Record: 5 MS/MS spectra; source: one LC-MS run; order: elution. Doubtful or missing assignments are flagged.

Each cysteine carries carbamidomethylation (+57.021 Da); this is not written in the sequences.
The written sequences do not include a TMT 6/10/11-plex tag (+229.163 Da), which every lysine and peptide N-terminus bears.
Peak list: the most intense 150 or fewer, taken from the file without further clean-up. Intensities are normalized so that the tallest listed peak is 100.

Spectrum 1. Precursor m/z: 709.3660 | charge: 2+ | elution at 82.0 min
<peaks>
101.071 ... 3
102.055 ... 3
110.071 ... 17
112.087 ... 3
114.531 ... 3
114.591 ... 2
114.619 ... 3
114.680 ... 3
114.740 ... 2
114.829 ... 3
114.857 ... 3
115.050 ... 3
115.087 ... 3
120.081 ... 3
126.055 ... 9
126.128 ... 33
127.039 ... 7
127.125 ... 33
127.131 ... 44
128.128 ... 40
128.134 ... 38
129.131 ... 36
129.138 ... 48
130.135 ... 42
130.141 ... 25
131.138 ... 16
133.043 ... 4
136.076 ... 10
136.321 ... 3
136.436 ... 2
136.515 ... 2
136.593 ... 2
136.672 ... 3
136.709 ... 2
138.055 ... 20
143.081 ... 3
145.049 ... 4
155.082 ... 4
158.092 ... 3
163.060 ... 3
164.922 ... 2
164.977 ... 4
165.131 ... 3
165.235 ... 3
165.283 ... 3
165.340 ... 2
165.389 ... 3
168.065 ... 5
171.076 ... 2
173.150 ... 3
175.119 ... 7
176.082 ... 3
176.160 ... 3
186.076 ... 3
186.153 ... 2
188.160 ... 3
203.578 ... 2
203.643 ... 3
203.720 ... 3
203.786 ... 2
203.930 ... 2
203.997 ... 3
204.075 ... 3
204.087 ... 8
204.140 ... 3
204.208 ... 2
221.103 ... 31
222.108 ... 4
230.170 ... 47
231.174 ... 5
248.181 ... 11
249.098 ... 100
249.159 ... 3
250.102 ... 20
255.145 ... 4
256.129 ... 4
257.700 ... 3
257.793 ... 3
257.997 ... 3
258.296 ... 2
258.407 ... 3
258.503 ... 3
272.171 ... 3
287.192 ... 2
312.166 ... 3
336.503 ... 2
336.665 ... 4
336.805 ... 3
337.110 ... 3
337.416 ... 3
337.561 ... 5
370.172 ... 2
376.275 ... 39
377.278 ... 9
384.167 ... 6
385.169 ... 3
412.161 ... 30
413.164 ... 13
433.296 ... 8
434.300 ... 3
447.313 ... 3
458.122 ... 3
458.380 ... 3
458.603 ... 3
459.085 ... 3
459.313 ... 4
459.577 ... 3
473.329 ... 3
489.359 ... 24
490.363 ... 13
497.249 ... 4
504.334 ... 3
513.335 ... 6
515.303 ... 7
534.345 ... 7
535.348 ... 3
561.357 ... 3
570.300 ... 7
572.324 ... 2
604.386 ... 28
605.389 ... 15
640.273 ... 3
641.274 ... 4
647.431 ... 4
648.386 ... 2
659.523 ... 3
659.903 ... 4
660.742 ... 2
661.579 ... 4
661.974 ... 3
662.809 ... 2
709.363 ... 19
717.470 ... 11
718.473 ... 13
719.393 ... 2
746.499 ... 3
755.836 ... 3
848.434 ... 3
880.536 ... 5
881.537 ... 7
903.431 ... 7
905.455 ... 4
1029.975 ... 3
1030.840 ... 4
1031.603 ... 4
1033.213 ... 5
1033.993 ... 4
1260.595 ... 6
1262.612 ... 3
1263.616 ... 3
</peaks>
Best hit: GLDGFQ(deam)GPSGPR (0.60)
Fragment ions: tag reporter at 129.138, intact tag at 230.170, tag reporter at 127.131, tag reporter at 130.135, tag reporter at 128.128, tag reporter at 128.134, tag reporter at 129.131, tag reporter at 127.125, tag reporter at 126.128, tag reporter at 130.141, parent 2+ at 709.363, tag reporter at 131.138, b3 at 515.303, y6 at 570.300, y1 at 175.119, y9 at 903.431, intact tag isotope at 231.174, y2-NH3 at 255.145, b7 at 905.455, y2 at 272.171, b6 at 848.434, y1-NH3 at 158.092, y3-NH3 at 312.166, F immonium at 120.081, R-NH3 immonium at 112.087, b4 at 572.324, b1 at 287.192, b5 at 719.393

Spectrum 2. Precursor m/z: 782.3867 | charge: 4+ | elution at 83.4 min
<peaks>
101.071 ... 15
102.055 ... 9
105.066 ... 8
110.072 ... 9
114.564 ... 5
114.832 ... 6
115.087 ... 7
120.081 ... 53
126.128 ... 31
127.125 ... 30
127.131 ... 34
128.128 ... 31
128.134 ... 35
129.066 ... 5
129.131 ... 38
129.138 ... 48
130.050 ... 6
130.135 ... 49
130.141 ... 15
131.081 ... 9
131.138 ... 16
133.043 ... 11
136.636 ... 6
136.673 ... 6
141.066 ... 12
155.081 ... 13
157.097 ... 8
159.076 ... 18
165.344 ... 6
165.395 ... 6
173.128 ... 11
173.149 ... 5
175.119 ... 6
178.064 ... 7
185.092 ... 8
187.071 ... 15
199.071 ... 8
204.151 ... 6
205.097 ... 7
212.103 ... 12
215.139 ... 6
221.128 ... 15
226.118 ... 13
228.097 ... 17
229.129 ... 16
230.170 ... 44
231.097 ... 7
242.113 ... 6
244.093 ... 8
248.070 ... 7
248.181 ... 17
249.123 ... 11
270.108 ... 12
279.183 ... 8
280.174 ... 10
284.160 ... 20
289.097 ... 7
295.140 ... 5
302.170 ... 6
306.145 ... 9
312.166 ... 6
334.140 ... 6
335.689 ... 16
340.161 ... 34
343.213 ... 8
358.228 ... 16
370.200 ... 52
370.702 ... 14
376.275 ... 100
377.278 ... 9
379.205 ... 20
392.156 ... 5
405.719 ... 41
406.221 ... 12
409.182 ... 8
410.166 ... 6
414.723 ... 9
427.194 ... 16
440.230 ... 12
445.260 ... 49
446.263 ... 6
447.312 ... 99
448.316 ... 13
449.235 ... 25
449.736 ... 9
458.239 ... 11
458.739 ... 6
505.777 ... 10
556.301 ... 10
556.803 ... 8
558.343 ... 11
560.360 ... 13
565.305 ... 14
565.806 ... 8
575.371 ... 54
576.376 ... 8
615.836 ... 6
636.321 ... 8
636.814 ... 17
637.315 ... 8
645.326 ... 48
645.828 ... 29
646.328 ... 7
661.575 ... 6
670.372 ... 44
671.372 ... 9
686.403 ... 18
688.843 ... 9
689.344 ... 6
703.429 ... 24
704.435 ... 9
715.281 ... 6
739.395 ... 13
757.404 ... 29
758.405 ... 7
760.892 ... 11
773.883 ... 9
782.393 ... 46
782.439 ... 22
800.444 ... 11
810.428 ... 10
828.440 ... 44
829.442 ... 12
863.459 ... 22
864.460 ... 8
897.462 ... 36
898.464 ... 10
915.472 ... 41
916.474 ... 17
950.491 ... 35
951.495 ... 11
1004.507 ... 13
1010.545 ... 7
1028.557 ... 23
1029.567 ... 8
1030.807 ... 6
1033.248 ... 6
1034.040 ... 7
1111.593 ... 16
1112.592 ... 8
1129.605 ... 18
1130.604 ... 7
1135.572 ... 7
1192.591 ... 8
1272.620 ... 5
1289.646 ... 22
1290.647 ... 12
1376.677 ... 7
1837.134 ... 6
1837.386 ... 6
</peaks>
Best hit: QSPQSASLTFGEGTESPGGQSCQQAK selected as M+1 (0.99)
Formula: C124[13C]8H211N35[15N]2O48S
Matched intensity: 73%
Bond coverage: 18 of 25
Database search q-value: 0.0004
Protein match: FERM, ARHGEF and pleckstrin domain-containing protein 1 (Farp1, F8VPU2)
Residues: 388-413
Fragment ions: y1 at 376.275, y2 at 447.312, y3 at 575.371, F immonium at 120.081, tag reporter at 130.135, b2 at 445.260, y10 2+ at 645.326, tag reporter at 129.138, intact tag at 230.170, b4 at 670.372, b6 at 828.440, b7 at 915.472, tag reporter at 129.131, b7-H2O at 897.462, y6 at 950.491, tag reporter at 128.134, tag reporter at 127.131, int PGGQ at 340.161, tag reporter at 126.128, tag reporter at 128.128, tag reporter at 127.125, y10 2+ isotope at 645.828, b5 at 757.404, y4 at 703.429, b8 at 1028.557, y5 at 863.459, y10 at 1289.646, int SLT-H2O at 284.160, b9 at 1129.605, y4-NH3 at 686.403, int SA at 159.076, y10-NH3 2+ at 636.814, b7 isotope at 916.474, b9-H2O at 1111.593, b1 at 358.228, tag reporter at 131.138, int PGGQS at 427.194, int TF-CO at 221.128, tag reporter at 130.141, Q immonium at 101.071, int GE at 187.071, y2 isotope at 448.316, int PG at 155.081, int PQ at 226.118, b5-H2O at 739.395, b6 isotope at 829.442, y10 isotope at 1290.647, int SA-H2O at 141.066, int PGG at 212.103, int TF at 249.123, y6 isotope at 951.495, C(cam) immonium at 133.043, a6 at 800.444, y3-NH3 at 558.343, b6-H2O at 810.428, b7-H2O isotope at 898.464, y4 isotope at 704.435, int SA-CO at 131.081, y1 isotope at 377.278, int TFG at 306.145, y11 2+ at 688.843, E immonium at 102.055, b4 isotope at 671.372, int SP-CO at 157.097, y5 isotope at 864.460, y3 isotope at 576.376, int GEG at 244.093, int SP at 185.092, y9 at 1192.591, b8 isotope at 1029.567, y10-H2O 2+ at 636.321, y10-NH3 2+ isotope at 637.315, b9-H2O isotope at 1112.592, int SC at 248.070, int CQ at 289.097, y10 2+ 2nd isotope at 646.328, y11 at 1376.677, b5 isotope at 758.405, b8-H2O at 1010.545, int FG at 205.097, y8 at 1135.572, b9 isotope at 1130.604, int TE at 231.097, int SPG at 242.113, int SLT at 302.170, y11 2+ isotope at 689.344, b2 isotope at 446.263, int LT at 215.139, int FGE at 334.140, y10-NH3 at 1272.620

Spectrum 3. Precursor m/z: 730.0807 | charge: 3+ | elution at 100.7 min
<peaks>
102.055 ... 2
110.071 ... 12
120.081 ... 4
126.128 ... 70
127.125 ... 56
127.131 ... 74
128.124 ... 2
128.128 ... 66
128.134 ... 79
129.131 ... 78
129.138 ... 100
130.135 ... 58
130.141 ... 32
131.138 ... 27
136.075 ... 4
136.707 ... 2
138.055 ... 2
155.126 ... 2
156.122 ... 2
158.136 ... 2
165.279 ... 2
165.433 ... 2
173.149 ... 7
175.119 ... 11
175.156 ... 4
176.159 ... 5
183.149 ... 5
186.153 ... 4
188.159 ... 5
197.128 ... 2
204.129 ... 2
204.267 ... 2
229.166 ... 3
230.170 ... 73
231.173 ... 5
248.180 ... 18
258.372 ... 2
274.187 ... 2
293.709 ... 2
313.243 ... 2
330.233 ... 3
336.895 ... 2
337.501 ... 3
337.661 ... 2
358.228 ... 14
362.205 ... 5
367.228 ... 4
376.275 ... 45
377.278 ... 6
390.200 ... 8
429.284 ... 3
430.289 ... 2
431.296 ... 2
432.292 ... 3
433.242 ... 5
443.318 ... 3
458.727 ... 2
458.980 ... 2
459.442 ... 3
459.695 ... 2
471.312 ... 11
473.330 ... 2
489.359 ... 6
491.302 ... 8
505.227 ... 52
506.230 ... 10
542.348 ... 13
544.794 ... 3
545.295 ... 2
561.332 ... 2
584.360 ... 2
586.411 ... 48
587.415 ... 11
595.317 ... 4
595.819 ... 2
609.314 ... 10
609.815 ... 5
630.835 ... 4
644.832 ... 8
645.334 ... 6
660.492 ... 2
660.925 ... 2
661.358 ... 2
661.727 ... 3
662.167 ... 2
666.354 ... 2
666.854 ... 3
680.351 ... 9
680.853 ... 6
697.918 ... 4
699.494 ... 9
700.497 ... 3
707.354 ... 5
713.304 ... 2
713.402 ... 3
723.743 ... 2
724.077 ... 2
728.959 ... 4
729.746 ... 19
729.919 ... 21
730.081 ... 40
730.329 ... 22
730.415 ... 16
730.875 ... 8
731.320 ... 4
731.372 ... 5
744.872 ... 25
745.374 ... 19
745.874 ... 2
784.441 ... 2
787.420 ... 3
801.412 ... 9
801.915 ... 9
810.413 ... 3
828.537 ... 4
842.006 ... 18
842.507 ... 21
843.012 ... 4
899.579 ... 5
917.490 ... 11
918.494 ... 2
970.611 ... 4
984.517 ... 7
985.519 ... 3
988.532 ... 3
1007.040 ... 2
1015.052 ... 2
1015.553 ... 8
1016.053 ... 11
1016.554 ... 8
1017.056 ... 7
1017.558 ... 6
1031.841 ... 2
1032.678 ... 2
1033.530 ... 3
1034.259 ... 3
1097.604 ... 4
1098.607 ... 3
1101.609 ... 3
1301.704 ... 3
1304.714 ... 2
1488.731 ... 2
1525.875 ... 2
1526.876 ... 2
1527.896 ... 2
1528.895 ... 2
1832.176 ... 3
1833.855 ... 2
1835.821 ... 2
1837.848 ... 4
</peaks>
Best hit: CDPEKEAAELPIK selected as M+1 (0.99)
Formula: C88[13C]12H166N19[15N]3O29S
Matched intensity: 74%
Bond coverage: 10 of 12
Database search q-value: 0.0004
Protein match: Zinc transporter ZIP10 (Slc39a10, Q6P5F6)
Residues: 153-165
Fragment ions: tag reporter at 129.138, tag reporter at 128.134, tag reporter at 129.131, tag reporter at 127.131, intact tag at 230.170, tag reporter at 126.128, tag reporter at 128.128, tag reporter at 130.135, tag reporter at 127.125, b2 at 505.227, y3 at 586.411, y1 at 376.275, parent 3+ isotope at 730.081, tag reporter at 130.141, tag reporter at 131.138, b9 2+ at 744.872, y11 2+ isotope at 842.507, b9 2+ isotope at 745.374, parent 3+ at 729.746, y11 2+ at 842.006, parent 3+ 2nd isotope at 730.415, y3 isotope at 587.415, b6 2+ at 609.314, b2 isotope at 506.230, y4 at 699.494, b10 2+ at 801.412, b8 2+ at 680.351, b10 2+ isotope at 801.915, b7 2+ at 644.832, b1 at 390.200, y2 at 489.359, b7 2+ isotope at 645.334, y1 isotope at 377.278, b8 2+ isotope at 680.853, a1 at 362.205, y6 at 899.579, b6 2+ isotope at 609.815, intact tag isotope at 231.173, y7 at 970.611, y5 at 828.537, y11 2+ 2nd isotope at 843.012, int PEKE at 713.402, b5 2+ at 544.794, y4 isotope at 700.497, b9 at 1488.731, b4-H2O at 713.304, int PEKEA at 784.441, parent-H2O 3+ isotope at 724.077, y3 2+ at 293.709, b9 2+ 2nd isotope at 745.874, b5 2+ isotope at 545.295, int PEK at 584.360, parent-H2O 3+ at 723.743, E immonium at 102.055, tag reporter at 128.124

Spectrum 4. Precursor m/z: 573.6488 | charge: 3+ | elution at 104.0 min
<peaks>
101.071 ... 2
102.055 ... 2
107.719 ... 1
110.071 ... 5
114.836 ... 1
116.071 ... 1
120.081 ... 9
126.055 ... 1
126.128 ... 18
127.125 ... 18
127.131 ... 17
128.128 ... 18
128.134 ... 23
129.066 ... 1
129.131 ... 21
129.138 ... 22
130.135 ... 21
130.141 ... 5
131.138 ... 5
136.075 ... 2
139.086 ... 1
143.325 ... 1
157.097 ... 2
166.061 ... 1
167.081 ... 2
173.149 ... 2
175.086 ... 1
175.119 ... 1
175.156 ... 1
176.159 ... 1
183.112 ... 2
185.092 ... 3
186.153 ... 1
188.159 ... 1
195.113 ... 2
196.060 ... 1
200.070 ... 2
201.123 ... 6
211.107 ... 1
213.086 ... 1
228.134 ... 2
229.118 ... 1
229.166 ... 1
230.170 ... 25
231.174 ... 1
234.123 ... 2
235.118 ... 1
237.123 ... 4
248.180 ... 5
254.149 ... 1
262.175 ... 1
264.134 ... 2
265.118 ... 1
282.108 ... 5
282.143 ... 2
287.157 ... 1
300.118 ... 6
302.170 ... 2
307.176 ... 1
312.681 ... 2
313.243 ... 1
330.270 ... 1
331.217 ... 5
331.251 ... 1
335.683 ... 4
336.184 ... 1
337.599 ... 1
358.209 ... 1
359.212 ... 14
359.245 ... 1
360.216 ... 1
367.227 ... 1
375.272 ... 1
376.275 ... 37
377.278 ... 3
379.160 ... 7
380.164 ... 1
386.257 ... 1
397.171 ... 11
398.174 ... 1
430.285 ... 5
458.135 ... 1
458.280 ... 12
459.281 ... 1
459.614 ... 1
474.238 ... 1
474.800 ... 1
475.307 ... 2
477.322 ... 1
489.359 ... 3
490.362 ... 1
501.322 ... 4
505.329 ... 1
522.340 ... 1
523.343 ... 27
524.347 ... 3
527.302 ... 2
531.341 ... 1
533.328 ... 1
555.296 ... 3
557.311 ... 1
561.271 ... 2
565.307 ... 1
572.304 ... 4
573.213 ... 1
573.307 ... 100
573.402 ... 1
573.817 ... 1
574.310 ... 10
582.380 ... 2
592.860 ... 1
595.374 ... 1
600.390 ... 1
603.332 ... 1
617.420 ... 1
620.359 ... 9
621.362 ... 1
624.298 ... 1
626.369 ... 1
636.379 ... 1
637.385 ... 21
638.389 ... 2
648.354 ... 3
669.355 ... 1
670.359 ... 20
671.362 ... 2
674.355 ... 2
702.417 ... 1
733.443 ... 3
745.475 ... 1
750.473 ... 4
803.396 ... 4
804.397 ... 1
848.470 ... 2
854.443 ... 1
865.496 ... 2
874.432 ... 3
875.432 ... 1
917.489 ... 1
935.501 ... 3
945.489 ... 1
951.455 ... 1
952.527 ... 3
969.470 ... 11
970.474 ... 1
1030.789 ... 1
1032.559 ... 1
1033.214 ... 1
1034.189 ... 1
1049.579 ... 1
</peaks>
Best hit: EVDPPSDLNFK (0.99)
Formula: C72[13C]8H125N15[15N]2O24
Matched intensity: 66%
Bond coverage: 9 of 10
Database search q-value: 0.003
Protein match: Collagen alpha-1(XII) chain (Col12a1, Q60847)
Residues: 24-34
Fragment ions: y1 at 376.275, y2 at 523.343, intact tag at 230.170, tag reporter at 128.134, tag reporter at 129.138, y3 at 637.385, tag reporter at 129.131, tag reporter at 130.135, b4 at 670.359, tag reporter at 126.128, tag reporter at 127.125, tag reporter at 128.128, tag reporter at 127.131, b1 at 359.212, b2 at 458.280, int DPPS at 397.171, b7 at 969.470, y3-NH3 at 620.359, F immonium at 120.081, int DL-CO at 201.123, int PSD at 300.118, tag reporter at 131.138, tag reporter at 130.141, int PSD-H2O at 282.108, a1 at 331.217, a2 at 430.285, y4 at 750.473, b3-H2O at 555.296, int PS at 185.092, y2 isotope at 524.347, y1 isotope at 377.278, y4-NH3 at 733.443, y6-NH3 at 935.501, y6 at 952.527, int PPS-H2O at 264.134, b4 isotope at 671.362, y3 isotope at 638.389, int LN at 228.134, y5 at 865.496, int PP at 195.113, int PPS at 282.143, int PS-CO at 157.097, y5-NH3 at 848.470, int PS-H2O at 167.081, E immonium at 102.055, b7 isotope at 970.474, y3-NH3 isotope at 621.362, int DL at 229.118, b2 isotope at 459.281, y1-NH3 at 359.245, intact tag isotope at 231.174, y2 2+ at 262.175, int DP at 213.086, y7-NH3 at 1032.559, int DPPS isotope at 398.174, b7-H2O at 951.455, b1 isotope at 360.216, int PPSDLN at 624.298, b6 at 854.443, y7 at 1049.579, y4-NH3 2+ at 367.227, y2-H2O at 505.329, y8-NH3 2+ at 565.307

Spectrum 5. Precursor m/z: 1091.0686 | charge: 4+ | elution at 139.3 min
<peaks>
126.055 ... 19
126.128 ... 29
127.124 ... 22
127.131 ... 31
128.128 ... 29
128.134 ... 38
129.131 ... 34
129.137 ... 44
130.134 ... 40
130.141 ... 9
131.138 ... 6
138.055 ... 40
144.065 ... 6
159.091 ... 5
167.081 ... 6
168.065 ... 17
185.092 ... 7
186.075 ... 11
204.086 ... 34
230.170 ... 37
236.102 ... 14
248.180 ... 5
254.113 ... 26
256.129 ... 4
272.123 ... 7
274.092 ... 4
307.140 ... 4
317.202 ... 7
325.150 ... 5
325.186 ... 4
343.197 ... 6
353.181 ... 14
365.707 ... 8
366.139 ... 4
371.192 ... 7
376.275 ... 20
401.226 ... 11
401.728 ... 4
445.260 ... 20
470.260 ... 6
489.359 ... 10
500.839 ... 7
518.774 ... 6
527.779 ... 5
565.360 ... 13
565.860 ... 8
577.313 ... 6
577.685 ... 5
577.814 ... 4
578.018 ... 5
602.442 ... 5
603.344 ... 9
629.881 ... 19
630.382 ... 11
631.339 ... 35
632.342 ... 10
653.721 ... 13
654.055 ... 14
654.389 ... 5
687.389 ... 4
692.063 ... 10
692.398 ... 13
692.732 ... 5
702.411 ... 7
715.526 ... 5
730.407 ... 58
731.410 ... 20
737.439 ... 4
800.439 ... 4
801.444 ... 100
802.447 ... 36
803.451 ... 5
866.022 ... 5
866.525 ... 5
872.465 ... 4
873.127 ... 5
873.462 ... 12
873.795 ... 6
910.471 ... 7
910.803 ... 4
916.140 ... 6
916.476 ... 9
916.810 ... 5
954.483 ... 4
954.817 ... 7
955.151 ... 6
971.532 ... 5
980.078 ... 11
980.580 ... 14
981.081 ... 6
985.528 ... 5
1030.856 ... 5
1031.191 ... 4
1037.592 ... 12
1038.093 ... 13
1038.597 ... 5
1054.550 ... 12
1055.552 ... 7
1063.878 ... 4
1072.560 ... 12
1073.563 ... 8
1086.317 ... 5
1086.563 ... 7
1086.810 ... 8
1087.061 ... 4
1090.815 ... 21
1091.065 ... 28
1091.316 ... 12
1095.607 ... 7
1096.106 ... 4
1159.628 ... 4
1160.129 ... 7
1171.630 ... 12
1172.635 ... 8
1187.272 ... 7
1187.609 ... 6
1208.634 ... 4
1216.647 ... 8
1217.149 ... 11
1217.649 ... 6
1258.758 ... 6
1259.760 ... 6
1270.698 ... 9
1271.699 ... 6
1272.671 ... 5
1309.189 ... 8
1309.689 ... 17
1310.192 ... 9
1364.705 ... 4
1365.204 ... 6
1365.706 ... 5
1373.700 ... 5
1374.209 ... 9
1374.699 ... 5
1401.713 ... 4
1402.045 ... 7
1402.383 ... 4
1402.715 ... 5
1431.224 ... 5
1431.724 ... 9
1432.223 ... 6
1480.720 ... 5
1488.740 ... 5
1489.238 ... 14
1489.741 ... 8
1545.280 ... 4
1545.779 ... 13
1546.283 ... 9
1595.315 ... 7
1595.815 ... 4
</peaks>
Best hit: SQWVAPSSVVLDDEGQNEDDVEKDEERELLLK selected as M+2 (0.99)
Formula: C180[13C]12H307N44[15N]3O67
Matched intensity: 76%
Bond coverage: 26 of 31
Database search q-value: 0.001
Protein match: Exosome complex exonuclease RRP44 (Dis3, Q9CSH3)
Residues: 300-331
Fragment ions: b5 at 801.444, b4 at 730.407, tag reporter at 129.137, tag reporter at 130.134, tag reporter at 128.134, intact tag at 230.170, b5 isotope at 802.447, b3 at 631.339, tag reporter at 129.131, tag reporter at 127.131, tag reporter at 126.128, tag reporter at 128.128, int PSS-H2O at 254.113, tag reporter at 127.124, b2 at 445.260, y1 at 376.275, b4 isotope at 731.410, y8 2+ at 629.881, y18 2+ isotope at 1309.689, y12 3+ isotope at 654.055, y21 2+ isotope at 1489.238, y12 2+ isotope at 980.580, y12 3+ at 653.721, y7 2+ at 565.360, y13 3+ isotope at 692.398, y13 2+ isotope at 1038.093, y22 2+ isotope at 1545.779, b9 at 1171.630, y18 3+ isotope at 873.462, b8 at 1072.560, y13 2+ at 1037.592, b8-H2O at 1054.550, y16 2+ isotope at 1217.149, y12 2+ at 980.078, y8 2+ isotope at 630.382, b3 isotope at 632.342, y13 3+ at 692.063, y2 at 489.359, tag reporter at 130.141, a3 at 603.344, y19 3+ isotope at 916.476, y22 2+ 2nd isotope at 1546.283, b10 at 1270.698, y20 2+ isotope at 1431.724, y18 2+ 2nd isotope at 1310.192, y19 2+ isotope at 1374.209, y16 2+ at 1216.647, b8 isotope at 1073.563, y21 2+ 2nd isotope at 1489.741, b9 isotope at 1172.635, parent-NH3 4+ 2nd isotope at 1086.810, y18 2+ at 1309.189, y7 2+ isotope at 565.860, parent-NH3 4+ isotope at 1086.563, y20 3+ isotope at 954.817, b1 at 317.202, b8-H2O isotope at 1055.552, y6 2+ at 500.839, int PSSV at 371.192, a4 at 702.411, int PS at 185.092, int PSS at 272.123, y15 2+ isotope at 1160.129, y16 2+ 2nd isotope at 1217.649, y8 at 1258.758, tag reporter at 131.138, int PSSVV at 470.260, y19-H2O 2+ isotope at 1365.204, b10 isotope at 1271.699, y18 3+ 2nd isotope at 873.795, y19 3+ at 916.140, y20 2+ 2nd isotope at 1432.223, y12 2+ 2nd isotope at 981.081, y20 3+ 2nd isotope at 955.151, int PS-H2O at 167.081, y8 isotope at 1259.760, y18 3+ at 873.127, y13 3+ 2nd isotope at 692.732, y4 at 715.526, y21 2+ at 1488.740, y12 3+ 2nd isotope at 654.389, b5 2nd isotope at 803.451, y19 2+ 2nd isotope at 1374.699, y13 2+ 2nd isotope at 1038.597, y3 at 602.442, W immonium at 159.091, y10 3+ at 577.685, y19 3+ 2nd isotope at 916.810, y10 2+ isotope at 866.525, y20 2+ at 1431.224, parent-NH3 4+ at 1086.317, y10 2+ at 866.022, y19-H2O 2+ 2nd isotope at 1365.706, y10 3+ isotope at 578.018, y19 2+ at 1373.700, b7 at 985.528, y22 2+ at 1545.280, parent-NH3 4+ 3rd isotope at 1087.061, y20 3+ at 954.483, y9 2+ at 687.389, y15 2+ at 1159.628, int APS at 256.129, y19-H2O 2+ at 1364.705

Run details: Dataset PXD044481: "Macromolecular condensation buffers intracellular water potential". Organism of origin: Mus musculus. Primary mouse lung fibroblasts were adapted for two weeks to different temperatures and medium osmolarities to study proteome and phosphoproteome adaptation to changes in water potential. Ten samples (five conditions in duplicate) were TMT-labelled, pooled and fractionated. Recorded for this sample: material: primary lung fibroblasts; tmt channels: control, hypoosmotic, hyperosmotic, low temperature, high temperature (duplicates) mixed in one run. The enzyme used for digestion was trypsin. Fragmentation: HCD; instrument: Q Exactive.